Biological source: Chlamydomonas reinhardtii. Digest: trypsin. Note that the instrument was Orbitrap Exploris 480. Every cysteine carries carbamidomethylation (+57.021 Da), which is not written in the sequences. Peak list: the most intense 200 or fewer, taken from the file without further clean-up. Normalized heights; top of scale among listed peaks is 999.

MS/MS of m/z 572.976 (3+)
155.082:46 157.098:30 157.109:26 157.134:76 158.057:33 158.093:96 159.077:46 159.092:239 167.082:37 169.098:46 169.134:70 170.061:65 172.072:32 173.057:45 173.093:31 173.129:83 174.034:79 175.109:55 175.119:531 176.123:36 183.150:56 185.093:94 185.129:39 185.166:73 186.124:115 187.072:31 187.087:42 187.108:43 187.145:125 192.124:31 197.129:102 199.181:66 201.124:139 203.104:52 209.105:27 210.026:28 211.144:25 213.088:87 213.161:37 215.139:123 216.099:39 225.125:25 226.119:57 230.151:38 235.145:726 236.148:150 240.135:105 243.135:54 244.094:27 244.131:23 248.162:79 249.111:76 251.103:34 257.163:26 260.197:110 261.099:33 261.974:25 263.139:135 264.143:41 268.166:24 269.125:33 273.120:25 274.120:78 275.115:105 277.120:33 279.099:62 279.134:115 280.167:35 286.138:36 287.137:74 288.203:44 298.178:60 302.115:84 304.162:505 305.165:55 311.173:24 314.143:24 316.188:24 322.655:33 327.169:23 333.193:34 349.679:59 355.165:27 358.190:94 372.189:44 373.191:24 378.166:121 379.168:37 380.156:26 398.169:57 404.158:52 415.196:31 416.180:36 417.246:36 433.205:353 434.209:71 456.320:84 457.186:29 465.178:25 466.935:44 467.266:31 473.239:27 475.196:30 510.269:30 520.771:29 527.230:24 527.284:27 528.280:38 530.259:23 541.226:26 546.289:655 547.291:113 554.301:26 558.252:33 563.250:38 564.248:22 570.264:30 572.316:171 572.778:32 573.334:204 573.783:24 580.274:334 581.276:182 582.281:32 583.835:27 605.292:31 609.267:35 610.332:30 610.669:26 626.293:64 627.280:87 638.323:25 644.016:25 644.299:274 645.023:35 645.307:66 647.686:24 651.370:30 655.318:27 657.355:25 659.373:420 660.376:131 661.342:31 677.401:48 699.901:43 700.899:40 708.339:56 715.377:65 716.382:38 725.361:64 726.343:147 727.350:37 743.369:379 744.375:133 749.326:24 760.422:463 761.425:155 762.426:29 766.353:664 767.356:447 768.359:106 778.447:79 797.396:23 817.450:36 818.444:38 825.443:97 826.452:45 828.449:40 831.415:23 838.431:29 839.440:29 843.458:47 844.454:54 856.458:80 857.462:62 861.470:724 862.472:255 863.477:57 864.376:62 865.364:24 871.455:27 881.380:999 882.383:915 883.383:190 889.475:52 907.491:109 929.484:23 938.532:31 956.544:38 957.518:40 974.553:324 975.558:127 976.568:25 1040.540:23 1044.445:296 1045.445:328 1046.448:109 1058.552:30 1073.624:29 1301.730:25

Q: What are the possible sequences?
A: GKADTNGVITTLLEER
Match confidence: near certain

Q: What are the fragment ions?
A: 157.098 int GV, 157.109 y1-H2O, 158.093 y1-NH3, 159.077 int AD-CO, 169.098 b2-NH3, 172.072 int NG, 175.109 int TT-CO, 175.119 y1, 176.123 y1 iso1, 185.093 int TT-H2O, 185.166 int VI-CO, 186.124 b2, 187.072 int AD, 187.145 int IT-CO, 197.129 int IT-H2O, 203.104 int TT, 213.161 int VI, 215.139 int IT, 216.099 int TN, 225.125 int LE-H2O, 240.135 b3-NH3, 243.135 int LE, 257.163 b3, 273.120 int TNG, 287.137 y2-NH3, 298.178 int ITT-H2O, 304.162 y2, 305.165 y2 iso1, 314.143 b7-NH3++, 316.188 int ITT, 322.655 b7++, 355.165 b4-NH3, 372.189 b4, 373.191 b4 iso1, 415.196 y3-H2O, 416.180 y3-NH3, 433.205 y3, 434.209 y3 iso1, 473.239 b5, 520.771 b11-H2O++, 528.280 y4-H2O, 546.289 y4, 547.291 y4 iso1, 626.293 b7-H2O, 627.280 b7-NH3, 644.299 b7, 645.307 b7 iso1, 659.373 y5, 660.376 y5 iso1, 715.377 a8, 716.382 a8 iso1, 725.361 b8-H2O, 726.343 b8-NH3, 727.350 b8-NH3 iso1, 743.369 b8, 744.375 b8 iso1, 760.422 y6, 761.425 y6 iso1, 762.426 y6 iso2, 843.458 y7-H2O, 856.458 b9, 857.462 b9 iso1, 861.470 y7, 862.472 y7 iso1, 863.477 y7 iso2, 956.544 y8-H2O, 974.553 y8, 975.558 y8 iso1, 976.568 y8 iso2, 1040.540 b11-H2O, 1058.552 b11, 1073.624 y9
Likely interfering peptide: VYDWFEER/2 at m/z 572.26, with 263.139 b2, 378.166 b3, 564.248 b4, 580.274 y4, 766.353 y5, 881.380 y6, 1044.445 y7